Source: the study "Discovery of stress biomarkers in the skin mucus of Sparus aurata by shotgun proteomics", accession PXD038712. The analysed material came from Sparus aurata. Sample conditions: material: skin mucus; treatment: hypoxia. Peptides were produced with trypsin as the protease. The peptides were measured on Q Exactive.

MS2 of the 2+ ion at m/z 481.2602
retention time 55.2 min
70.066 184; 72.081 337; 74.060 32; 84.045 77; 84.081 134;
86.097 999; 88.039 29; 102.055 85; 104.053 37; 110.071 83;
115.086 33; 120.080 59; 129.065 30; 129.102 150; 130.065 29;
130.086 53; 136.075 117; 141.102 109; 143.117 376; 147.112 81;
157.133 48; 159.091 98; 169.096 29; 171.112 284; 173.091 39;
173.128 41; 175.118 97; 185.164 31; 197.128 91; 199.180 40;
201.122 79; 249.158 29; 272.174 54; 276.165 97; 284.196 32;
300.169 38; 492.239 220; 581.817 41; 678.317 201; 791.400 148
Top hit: AVLWSETR, probability 0.99
PTMs: none
Calculated monoisotopic mass: 960.5029 Da
Error: +3.1 ppm
Matched intensity: 67%
Cleavages seen: 5 of 7
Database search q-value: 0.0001
Peak labels:
70.066 184 (?); 72.081 337 (V immonium); 74.060 32 (T immonium); 84.045 77 (E-H2O immonium); 84.081 134 (?);
86.097 999 (L/I immonium); 88.039 29 (?); 102.055 85 (E immonium); 104.053 37 (?); 110.071 83 (?);
115.086 33 (?); 120.080 59 (?); 129.065 30 (?); 129.102 150 (?); 130.065 29 (?);
130.086 53 (?); 136.075 117 (?); 141.102 109 (?); 143.117 376 (a2); 147.112 81 (?);
157.133 48 (?); 159.091 98 (W immonium); 169.096 29 (?); 171.112 284 (b2); 173.091 39 (?);
173.128 41 (?); 175.118 97 (y1); 185.164 31 (?); 197.128 91 (?); 199.180 40 (?);
201.122 79 (?); 249.158 29 (?); 272.174 54 (LW-CO internal); 276.165 97 (y2); 284.196 32 (b3);
300.169 38 (LW internal); 492.239 220 (y4); 581.817 41 (?); 678.317 201 (y5); 791.400 148 (y6)